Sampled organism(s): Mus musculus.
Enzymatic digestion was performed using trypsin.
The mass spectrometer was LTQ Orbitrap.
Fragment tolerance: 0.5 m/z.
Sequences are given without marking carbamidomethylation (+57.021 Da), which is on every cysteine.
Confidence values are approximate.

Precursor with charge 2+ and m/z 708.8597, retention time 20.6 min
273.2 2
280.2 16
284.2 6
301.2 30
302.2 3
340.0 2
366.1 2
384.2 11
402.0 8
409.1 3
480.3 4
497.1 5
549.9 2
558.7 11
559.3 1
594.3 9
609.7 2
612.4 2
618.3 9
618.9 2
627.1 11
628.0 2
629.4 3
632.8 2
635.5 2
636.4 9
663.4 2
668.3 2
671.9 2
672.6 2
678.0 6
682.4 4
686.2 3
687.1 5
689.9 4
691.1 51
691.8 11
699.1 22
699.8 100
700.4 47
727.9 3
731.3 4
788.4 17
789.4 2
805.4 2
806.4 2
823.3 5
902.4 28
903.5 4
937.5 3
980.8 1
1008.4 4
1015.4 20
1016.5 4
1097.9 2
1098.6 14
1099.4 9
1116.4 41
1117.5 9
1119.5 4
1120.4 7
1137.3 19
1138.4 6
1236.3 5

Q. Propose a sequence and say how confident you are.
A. YHTINGHNAEVR[Label:13C(6)]
Estimated confidence: very strong, 99%
Other candidates: none found

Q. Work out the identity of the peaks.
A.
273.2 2 a2
280.2 16 y2
284.2 6 ?
301.2 30 b2
302.2 3 ?
340.0 2 ?
366.1 2 y6++
384.2 11 b3-H2O
402.0 8 b3
409.1 3 y3
480.3 4 y4
497.1 5 b4-H2O
549.9 2 ?
558.7 11 y10++
559.3 1 ?
594.3 9 y5
609.7 2 ?
612.4 2 ?
618.3 9 y11-H2O++
618.9 2 ?
627.1 11 y11++
628.0 2 ?
629.4 3 b5
632.8 2 ?
635.5 2 ?
636.4 9 ?
663.4 2 ?
668.3 2 b6-H2O
671.9 2 ?
672.6 2 ?
678.0 6 ?
682.4 4 ?
686.2 3 b6
687.1 5 ?
689.9 4 ?
691.1 51 ?
691.8 11 ?
699.1 22 ?
699.8 100 precursor-H2O++
700.4 47 ?
727.9 3 ?
731.3 4 y6
788.4 17 y7
789.4 2 y7 M+1
805.4 2 b7-H2O
806.4 2 ?
823.3 5 b7
902.4 28 y8
903.5 4 y8 M+1
937.5 3 b8
980.8 1 ?
1008.4 4 b9
1015.4 20 y9
1016.5 4 y9 M+1
1097.9 2 ?
1098.6 14 y10-H2O
1099.4 9 y10-H2O M+1
1116.4 41 y10
1117.5 9 y10 M+1
1119.5 4 b10-H2O
1120.4 7 b10-NH3
1137.3 19 b10
1138.4 6 b10 M+1
1236.3 5 ?

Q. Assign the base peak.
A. m/z 699.8 is assigned as precursor-H2O++, that is, the whole peptide after loss of water.

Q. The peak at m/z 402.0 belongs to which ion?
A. Peak at m/z 402.0, assigned b3: the first 3 residues (YHT), charge 1+.

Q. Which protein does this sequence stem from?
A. Heterogeneous nuclear ribonucleoproteins A2/B1 (Hnrnpa2b1, O88569), residues 174 to 185.